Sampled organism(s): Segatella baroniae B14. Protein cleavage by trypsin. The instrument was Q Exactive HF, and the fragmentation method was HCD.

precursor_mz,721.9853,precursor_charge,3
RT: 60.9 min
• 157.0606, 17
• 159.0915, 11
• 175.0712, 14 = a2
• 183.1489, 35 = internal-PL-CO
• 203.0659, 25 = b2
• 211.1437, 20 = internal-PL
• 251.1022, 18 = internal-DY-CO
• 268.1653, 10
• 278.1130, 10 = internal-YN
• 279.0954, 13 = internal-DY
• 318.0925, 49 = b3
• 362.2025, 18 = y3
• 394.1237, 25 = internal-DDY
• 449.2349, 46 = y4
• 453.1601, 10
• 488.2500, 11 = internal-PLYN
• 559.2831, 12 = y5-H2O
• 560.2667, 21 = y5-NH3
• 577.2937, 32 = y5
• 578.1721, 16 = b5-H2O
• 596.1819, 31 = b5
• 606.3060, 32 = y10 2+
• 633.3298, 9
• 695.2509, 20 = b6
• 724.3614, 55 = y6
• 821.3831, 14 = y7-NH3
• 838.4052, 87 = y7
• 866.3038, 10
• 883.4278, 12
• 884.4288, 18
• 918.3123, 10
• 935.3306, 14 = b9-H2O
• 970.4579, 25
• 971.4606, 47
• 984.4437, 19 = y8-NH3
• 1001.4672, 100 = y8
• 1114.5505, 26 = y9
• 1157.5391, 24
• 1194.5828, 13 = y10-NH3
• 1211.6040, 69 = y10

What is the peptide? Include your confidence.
{"SDDYDVNGSPLYNFQSSQK": 0.99}

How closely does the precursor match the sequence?
The error is -2.4 ppm relative to the theoretical m/z of 721.9870.

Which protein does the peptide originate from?
RagB/SusD domain protein (PBR_1733, D8DW12), residues 444 to 462.